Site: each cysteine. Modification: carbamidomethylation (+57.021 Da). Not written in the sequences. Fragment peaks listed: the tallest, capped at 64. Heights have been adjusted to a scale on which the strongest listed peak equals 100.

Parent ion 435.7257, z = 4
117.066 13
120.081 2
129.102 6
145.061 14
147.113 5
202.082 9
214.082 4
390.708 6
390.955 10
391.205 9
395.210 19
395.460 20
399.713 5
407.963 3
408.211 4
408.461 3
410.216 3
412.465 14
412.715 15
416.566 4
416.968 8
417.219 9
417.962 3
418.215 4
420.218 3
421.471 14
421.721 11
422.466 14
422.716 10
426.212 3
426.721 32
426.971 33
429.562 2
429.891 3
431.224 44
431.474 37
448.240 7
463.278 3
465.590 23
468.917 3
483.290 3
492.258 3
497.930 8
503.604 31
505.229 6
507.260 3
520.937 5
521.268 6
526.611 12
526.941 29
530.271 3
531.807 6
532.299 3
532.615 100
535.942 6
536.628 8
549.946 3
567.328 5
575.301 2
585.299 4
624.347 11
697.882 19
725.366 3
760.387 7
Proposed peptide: GSSNFNAHKVIHTAEK
Confidence: 0.99
Lower-ranked matches: n/a
Calculated mass: 1738.8751 Da; Matched intensity: 53%; Order taken from the database: K9-I11, T13-E15
Explained peaks: y14^3+ 532.62, precursor-H2O^4+ 431.22, precursor-NH3^4+ 431.47, y13^3+ 503.60, y12^3+ 465.59, y12^2+ 697.88, b2 145.06, y15^4+ 421.47, a2 117.07, y15^4+ isotope 421.72, y11^2+ 624.35, int SN 202.08, y4 448.24, y1-H2O 129.10, y9^2+ 531.81, y10^2+ 567.33, y1 147.11, y14^4+ 399.71, y11^3+ 416.57, y5 585.30, b3-H2O 214.08, y8^2+ 463.28, immonium F 120.08

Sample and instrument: Experimental condition: run type: standard. The experiment used HCD for fragmentation. Source: synthetic peptides.